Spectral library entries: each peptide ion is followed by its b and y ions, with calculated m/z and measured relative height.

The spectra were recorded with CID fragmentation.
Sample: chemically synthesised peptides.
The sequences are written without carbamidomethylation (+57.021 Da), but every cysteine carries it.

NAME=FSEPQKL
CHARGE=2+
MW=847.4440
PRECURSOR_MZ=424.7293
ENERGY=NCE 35
m/z,rel. int.,Ion
132.102,8,y1
235.108,36,b2
243.158,3,y4++
260.197,16,y2
351.195,15,y6++
359.182,26,b6++
364.150,20,b3
388.255,3,y3
485.308,100,y4
589.262,18,b5
614.351,57,y5
701.383,23,y6
717.357,24,b6

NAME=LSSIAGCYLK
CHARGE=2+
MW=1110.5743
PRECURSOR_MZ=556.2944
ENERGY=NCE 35
m/z,rel. int.,Ion
201.123,11,b2
260.197,2,y2
288.155,3,b3
356.178,3,y6++
401.239,6,b4
423.260,4,y3
456.236,8,y8++
472.277,16,b5
499.752,3,y9++
529.298,2,b6
583.291,6,y4
640.312,85,y5
689.329,1,b7
711.349,100,y6
824.433,15,y7
852.392,1,b8
911.466,54,y8
965.476,7,b9
998.498,8,y9

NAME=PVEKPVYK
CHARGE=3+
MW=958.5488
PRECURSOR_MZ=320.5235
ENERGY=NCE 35
m/z,rel. int.,Ion
147.113,9,y1
197.128,27,b2
205.126,3,y3++
227.637,3,b4++
253.652,100,y4++
276.163,11,b5++
310.176,24,y2
326.171,14,b3
382.221,30,y6++
407.229,14,b7++
409.245,19,y3
431.755,94,y7++
454.266,13,b4
506.297,41,y4
634.392,9,y5

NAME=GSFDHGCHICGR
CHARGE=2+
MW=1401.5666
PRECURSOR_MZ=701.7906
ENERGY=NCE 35
m/z,rel. int.,Ion
232.140,2,y2
292.129,2,b3
392.171,17,y3
401.676,2,y6++
430.187,4,y7++
498.716,100,y8++
505.255,18,y4
506.209,1,b9++
544.215,16,b5
556.230,9,y9++
586.224,3,b10++
601.237,7,b6
614.735,4,b11++
629.764,16,y10++
642.314,16,y5
673.280,8,y11++
761.267,8,b7
802.345,17,y6
859.366,50,y7
898.326,8,b8
996.425,8,y8
1011.410,13,b9
1111.452,5,y9
1171.441,3,b10
1228.462,4,b11

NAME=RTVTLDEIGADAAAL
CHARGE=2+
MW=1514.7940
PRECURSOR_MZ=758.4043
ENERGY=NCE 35
m/z,rel. int.,Ion
258.156,3,b2
274.176,1,y3
345.213,2,y4
357.224,3,b3
458.272,3,b4
460.240,3,y5
528.788,4,b10++
531.277,2,y6
571.356,9,b5
586.301,20,b11++
588.299,12,y7
621.820,58,b12++
657.338,100,b13++
686.383,6,b6
692.857,74,b14++
701.383,8,y8
815.426,12,b7
830.425,3,y9
928.510,40,b8
945.452,3,y10
985.531,7,b9
1056.568,23,b10
1058.536,2,y11
1159.584,3,y12
1171.595,10,b11
1242.632,12,b12
1313.670,13,b13
1384.707,2,b14

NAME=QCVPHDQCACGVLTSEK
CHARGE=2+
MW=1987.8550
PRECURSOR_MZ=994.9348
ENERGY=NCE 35
m/z,rel. int.,Ion
363.187,3,y3
388.165,3,b3
464.235,6,y4
513.200,1,b8++
577.319,12,y5
622.277,1,b5
733.409,7,y7
737.304,2,b6
752.830,3,y13++
801.356,100,y14++
850.890,9,y15++
893.440,6,y8
921.882,4,b16++
930.906,13,y16++
964.477,6,y9
1025.393,1,b8
1096.430,1,b9
1124.507,7,y10
1252.566,18,y11
1256.461,1,b10
1367.593,11,y12
1412.550,3,b12
1504.652,2,y13
1525.635,1,b13
1601.705,26,y14
1700.773,1,y15

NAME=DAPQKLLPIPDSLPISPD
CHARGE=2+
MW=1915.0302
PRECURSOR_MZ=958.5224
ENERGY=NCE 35
m/z,rel. int.,Ion
318.130,4,y3
528.266,20,y5
540.278,3,b5
641.350,2,y6
653.362,9,b6
694.893,1,b13++
728.383,3,y7
766.446,76,b7
799.961,3,b15++
843.409,8,y8
863.499,4,b8
865.490,46,y16++
892.004,3,b17++
901.009,5,y17++
940.462,94,y9
976.583,53,b9
1053.546,2,y10
1073.635,1,b10
1150.599,100,y11
1188.662,5,b11
1263.683,12,y12
1275.694,2,b12
1376.767,3,y13
1388.778,27,b13
1504.862,1,y14
1598.915,7,b15
1685.947,7,b16

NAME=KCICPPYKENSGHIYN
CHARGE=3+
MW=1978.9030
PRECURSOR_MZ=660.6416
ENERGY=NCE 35
m/z,rel. int.,Ion
289.133,1,b2
296.124,14,y2
330.154,1,b5++
402.217,3,b3
409.208,3,y3
460.212,2,b7++
531.254,5,y9++
546.267,6,y4
562.248,93,b4
588.781,4,b9++
603.289,8,y5
612.786,2,y10++
645.802,4,b10++
689.318,1,b11++
690.321,3,y6
709.839,16,y12++
717.829,14,b12++
786.358,70,b13++
789.854,9,y13++
804.363,3,y7
842.900,100,b14++
846.396,10,y14++
919.416,7,b7
924.432,26,b15++
926.411,34,y15++
933.406,5,y8
1047.511,1,b8
1061.501,2,y9
1418.670,2,y12

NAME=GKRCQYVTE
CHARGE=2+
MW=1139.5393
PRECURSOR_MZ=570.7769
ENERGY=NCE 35
m/z,rel. int.,Ion
186.124,2,b2
249.108,39,y2
342.225,3,b3
348.177,3,y3
397.192,8,b6++
446.727,83,b7++
497.250,100,b8++
542.266,3,y8++
630.314,11,b5
793.377,19,b6
799.329,1,y6
892.446,56,b7
955.430,3,y7

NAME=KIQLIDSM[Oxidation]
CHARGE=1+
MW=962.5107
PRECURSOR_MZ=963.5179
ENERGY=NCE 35
m/z,rel. int.,Ion
368.112,1,y3
370.245,3,b3
481.196,2,y4
483.329,10,b4
594.280,4,y5
596.413,51,b5
711.440,100,b6
722.339,7,y6
798.472,34,b7
835.423,8,y7